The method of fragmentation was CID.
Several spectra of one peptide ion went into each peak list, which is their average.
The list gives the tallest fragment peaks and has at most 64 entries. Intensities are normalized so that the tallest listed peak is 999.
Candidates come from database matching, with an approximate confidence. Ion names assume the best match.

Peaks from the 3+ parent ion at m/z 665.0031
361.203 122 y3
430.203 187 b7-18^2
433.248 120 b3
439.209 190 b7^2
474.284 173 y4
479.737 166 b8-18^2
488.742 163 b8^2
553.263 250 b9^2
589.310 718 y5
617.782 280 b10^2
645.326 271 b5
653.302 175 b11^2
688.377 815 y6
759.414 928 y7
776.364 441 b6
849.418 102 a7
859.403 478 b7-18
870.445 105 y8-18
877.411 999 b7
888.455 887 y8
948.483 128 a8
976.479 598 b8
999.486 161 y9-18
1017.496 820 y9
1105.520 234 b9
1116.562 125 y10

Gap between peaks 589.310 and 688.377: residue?
The residue mass of valine (V) is 99.068, which matches the gap of 99.067.

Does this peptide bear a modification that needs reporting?
None.

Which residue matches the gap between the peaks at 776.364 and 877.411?
The distance between the peaks is 101.047, which fits the residue mass of threonine (T), 101.048.

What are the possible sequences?
1. LYRPDMTVEEAVDLVDK (0.99)

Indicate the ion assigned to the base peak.
Peak m/z 877.411 -> b7: the first 7 residues (LYRPDMT), charge 1+.

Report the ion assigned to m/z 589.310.
m/z 589.310 is due to y5, that is, the last 5 residues (DLVDK), charge 1+.

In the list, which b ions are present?
b3, b5, b6, b7, b8, b9, b10 and b11.

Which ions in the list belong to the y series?
y3, y4, y5, y6, y7, y8, y9 and y10.